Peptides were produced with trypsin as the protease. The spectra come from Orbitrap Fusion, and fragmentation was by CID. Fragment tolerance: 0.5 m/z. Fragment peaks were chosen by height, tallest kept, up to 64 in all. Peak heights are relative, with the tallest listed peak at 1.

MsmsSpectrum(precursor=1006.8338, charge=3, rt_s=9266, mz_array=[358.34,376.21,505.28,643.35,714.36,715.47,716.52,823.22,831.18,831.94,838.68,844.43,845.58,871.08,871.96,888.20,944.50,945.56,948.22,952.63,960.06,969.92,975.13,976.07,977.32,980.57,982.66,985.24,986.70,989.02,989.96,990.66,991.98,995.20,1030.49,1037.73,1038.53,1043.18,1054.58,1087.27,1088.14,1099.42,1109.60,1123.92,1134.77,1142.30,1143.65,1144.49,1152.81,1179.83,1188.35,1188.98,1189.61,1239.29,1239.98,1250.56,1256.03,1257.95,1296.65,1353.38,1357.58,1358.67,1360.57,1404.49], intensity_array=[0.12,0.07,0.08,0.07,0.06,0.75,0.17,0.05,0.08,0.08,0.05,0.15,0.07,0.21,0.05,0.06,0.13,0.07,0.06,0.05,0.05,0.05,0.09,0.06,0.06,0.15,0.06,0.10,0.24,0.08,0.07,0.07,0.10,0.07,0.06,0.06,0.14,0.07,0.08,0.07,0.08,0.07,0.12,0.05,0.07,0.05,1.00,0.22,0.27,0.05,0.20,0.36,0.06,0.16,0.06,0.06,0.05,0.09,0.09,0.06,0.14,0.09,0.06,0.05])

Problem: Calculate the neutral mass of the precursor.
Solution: (m/z − 1.00728) × 3 = 3017.480 Da.

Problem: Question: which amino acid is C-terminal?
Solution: Lysine, i.e. K.

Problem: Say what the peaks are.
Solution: 376.21: y1; 505.28: y2; 715.47: y4; 844.43: y5; 1030.49: y6; 888.20: y12^2; 1188.98: y18^2; 1239.29: y19^2; 1296.65: y20^2; 1353.38: y21^2; 643.35: b6; 944.50: b9; 1357.58: b13; 995.20: b18^2; 1088.14: b19^2; 1152.81: b20^2; 1257.95: b22^2; 1143.65: b20-H2O^2; 358.34: y4^2 or y1-H2O; 716.52: y4+i; 845.58: y5+i; 945.56: b9+i; 1358.67: b13+i

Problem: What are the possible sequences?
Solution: LTVIDTPGFGDQINNENC[Carbamidomethyl]WEPIEK[TMT6plex] (prob. 99%)